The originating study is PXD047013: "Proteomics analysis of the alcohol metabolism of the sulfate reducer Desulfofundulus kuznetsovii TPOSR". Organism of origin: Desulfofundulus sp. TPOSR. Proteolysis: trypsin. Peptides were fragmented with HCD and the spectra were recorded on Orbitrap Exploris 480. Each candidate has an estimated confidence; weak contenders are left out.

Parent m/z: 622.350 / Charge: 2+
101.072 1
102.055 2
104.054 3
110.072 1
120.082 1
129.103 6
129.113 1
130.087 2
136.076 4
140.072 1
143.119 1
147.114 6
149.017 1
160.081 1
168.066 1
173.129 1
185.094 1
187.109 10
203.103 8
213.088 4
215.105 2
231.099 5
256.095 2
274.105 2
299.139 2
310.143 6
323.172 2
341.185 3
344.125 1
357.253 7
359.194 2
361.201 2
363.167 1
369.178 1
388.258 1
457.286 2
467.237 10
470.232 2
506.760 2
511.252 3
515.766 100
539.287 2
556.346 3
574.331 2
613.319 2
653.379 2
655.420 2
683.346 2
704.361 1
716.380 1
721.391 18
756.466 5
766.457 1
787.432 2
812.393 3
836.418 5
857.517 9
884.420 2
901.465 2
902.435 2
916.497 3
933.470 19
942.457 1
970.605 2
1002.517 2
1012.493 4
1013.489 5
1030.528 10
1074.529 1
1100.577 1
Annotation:
  101.07 imm Q
  102.06 a1
  129.10 y1-H2O
  130.09 y1-NH3
  147.11 y1
  256.10 b3-H2O
  274.11 b3
  357.25 y3
  369.18 b4-H2O
  470.23 b5-H2O
  556.35 y5
  655.42 y6
  756.47 y7
  857.52 y8
  970.61 y9
Putative IDs:
* EGSITTVAQPLK, 90%
Modified residues: none
Monoisotopic mass: 1242.6820 Da
Bond coverage: 7 of 11
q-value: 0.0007
Source protein: Crotonobetainyl-CoA:carnitine CoA-transferase CaiB (SAMN02745219_00381, A0A1M6BBY9)
Residues: 334-345
Observed mass: 1242.685 Da
Probably mixed in: DVPPDPIYNSK (2+), giving b2 215.11, y4 511.25, y6 721.39, y7 836.42, y8 933.47, y9 1030.53